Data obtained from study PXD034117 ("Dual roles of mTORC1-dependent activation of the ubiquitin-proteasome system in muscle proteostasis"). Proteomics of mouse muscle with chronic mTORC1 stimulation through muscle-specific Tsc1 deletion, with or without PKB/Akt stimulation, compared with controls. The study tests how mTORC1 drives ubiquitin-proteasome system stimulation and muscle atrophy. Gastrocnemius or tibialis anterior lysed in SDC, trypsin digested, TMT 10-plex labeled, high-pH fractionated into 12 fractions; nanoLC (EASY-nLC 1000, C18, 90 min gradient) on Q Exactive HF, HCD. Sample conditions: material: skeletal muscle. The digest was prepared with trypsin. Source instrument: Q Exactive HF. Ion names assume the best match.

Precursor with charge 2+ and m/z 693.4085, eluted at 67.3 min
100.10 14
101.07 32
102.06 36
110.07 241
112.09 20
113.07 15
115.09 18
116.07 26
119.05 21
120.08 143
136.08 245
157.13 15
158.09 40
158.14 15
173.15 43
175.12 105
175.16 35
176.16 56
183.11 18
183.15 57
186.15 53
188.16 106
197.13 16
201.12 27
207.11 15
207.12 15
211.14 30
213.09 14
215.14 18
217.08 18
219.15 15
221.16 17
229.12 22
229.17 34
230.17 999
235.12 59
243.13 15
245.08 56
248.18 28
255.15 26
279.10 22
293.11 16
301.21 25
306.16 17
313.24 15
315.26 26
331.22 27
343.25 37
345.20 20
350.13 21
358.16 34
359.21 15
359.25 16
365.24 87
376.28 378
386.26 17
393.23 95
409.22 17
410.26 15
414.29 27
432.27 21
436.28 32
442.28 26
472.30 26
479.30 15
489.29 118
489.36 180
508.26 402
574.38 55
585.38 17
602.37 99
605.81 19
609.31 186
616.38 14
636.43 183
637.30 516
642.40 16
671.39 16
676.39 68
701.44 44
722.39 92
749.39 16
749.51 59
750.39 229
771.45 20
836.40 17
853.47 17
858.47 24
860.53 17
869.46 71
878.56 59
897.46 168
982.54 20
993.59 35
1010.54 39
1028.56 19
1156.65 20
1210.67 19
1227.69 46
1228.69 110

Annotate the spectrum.
376.28: y1+ +K(+229.16), 489.36: y2+ +L, 636.43: y3+ +F, 749.51: y4+ +I, 878.56: y5+ +E, 993.59: y6+ +D, 393.23: b1+ +(+229.16)-Y, 508.26: b2+ +D, 637.30: b3+ +E, 750.39: b4+ +I, 897.46: b5+ +F, 1010.54: b6+ +L, 359.25: y1-NH3+, 365.24: a1+, 609.31: a3+, 722.39: a4+, 869.46: a5+, 982.54: a6+, 215.14: int(EI-CO), 217.08: int(DE-CO), 243.13: int(EI), 245.08: int(DE), 358.16: int(DEI), 102.06: E immonium, 120.08: F immonium, 136.08: Y immonium, 230.17: cleaved tag

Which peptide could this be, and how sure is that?
(+229.16)-YDEIFLK(+229.16) (confident)

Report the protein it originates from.
Epidermal growth factor receptor substrate 15 (Eps15, P42567), residues 228 to 234.

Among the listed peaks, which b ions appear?
b1, b2, b3, b4, b5 and b6.

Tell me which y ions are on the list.
y1, y2, y3, y4, y5 and y6.

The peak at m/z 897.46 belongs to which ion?
mz=897.46; ion=b5+; description=the first 5 residues (YDEIF), charge 1+